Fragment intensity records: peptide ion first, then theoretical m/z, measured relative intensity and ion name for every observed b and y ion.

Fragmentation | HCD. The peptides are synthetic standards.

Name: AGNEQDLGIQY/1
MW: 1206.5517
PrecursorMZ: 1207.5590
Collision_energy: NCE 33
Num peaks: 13
129.066 9 b2
182.081 3 y1
243.109 41 b3
310.140 35 y2
372.151 100 b4
500.210 53 b5
593.329 7 y5
615.237 97 b6
708.356 4 y6
728.321 41 b7
785.342 88 b8
898.427 28 b9
1026.485 6 b10

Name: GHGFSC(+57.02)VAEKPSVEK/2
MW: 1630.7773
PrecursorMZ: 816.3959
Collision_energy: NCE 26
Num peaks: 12
195.088 100 b2
399.178 33 b4
559.309 100 y5
687.404 67 y6
719.356 100 y13^2+
743.343 67 b14^2+
745.309 33 b7
887.483 33 y8
945.388 67 b9
1073.483 67 b10
1233.614 67 y11
1437.704 33 y13

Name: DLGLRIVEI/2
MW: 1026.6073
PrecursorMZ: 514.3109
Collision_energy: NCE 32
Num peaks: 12
132.102 25 y1
229.118 20 b2
261.145 4 y2
278.166 1 b5^2+
286.140 7 b3
555.325 15 b5
629.398 9 y5
668.409 39 b6
742.482 7 y6
767.477 31 b7
799.504 100 y7
896.520 40 b8